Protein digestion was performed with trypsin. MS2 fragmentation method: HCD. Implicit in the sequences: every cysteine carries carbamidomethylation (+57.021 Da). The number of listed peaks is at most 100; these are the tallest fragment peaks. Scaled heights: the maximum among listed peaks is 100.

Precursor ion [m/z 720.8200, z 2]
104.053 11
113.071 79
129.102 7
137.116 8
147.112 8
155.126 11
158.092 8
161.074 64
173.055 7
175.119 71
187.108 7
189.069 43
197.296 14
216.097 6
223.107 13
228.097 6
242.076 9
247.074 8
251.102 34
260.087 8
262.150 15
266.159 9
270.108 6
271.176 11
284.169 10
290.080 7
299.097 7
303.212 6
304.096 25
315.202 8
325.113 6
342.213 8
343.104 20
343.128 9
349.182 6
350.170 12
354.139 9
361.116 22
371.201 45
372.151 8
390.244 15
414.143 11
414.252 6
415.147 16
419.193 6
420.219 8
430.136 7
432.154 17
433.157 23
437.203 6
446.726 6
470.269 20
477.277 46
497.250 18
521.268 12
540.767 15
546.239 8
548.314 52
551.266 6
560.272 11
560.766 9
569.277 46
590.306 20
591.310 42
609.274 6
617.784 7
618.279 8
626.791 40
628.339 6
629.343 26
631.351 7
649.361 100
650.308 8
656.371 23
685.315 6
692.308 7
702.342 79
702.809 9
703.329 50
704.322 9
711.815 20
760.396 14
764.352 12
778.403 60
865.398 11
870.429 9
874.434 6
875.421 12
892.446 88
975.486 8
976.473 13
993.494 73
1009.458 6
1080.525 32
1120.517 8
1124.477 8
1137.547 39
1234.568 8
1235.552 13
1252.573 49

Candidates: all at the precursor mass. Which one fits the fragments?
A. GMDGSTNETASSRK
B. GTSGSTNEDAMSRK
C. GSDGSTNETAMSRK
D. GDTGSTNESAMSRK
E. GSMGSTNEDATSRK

GMDGSTNETASSRK (A). Matched fragment ions of the b and y series: 21 for A, 4 for B, 5 for C, 5 for D and 4 for E.

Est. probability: 99%
Fragment assignments: 104.053: imm M | 129.102: y1-H2O | 147.112: y1 | 161.074: a2 | 173.055: int. DG | 189.069: b2 | 216.097: int. TN | 242.076: int. DGS-H2O | 247.074: int. MD | 260.087: int. DGS | 303.212: y2 | 304.096: b3 | 343.104: b4-H2O | 361.116: b4 | 390.244: y3 | 430.136: b5-H2O | 446.726: y8^2 | 477.277: y4 | 497.250: y9^2 | 540.767: y10^2 | 548.314: y5 | 560.272: y11-H2O^2 | 560.766: y11-NH3^2 | 569.277: y11^2 | 617.784: y12-H2O^2 | 618.279: y12-NH3^2 | 626.791: y12^2 | 631.351: y6-H2O | 649.361: y6 | 692.308: y13^2 | 711.815: precursor-H2O^2 | 760.396: y7-H2O | 778.403: y7 | 874.434: y8-H2O | 875.421: y8-NH3 | 892.446: y8 | 975.486: y9-H2O | 976.473: y9-NH3 | 993.494: y9 | 1080.525: y10 | 1120.517: y11-NH3 | 1137.547: y11 | 1234.568: y12-H2O | 1235.552: y12-NH3 | 1252.573: y12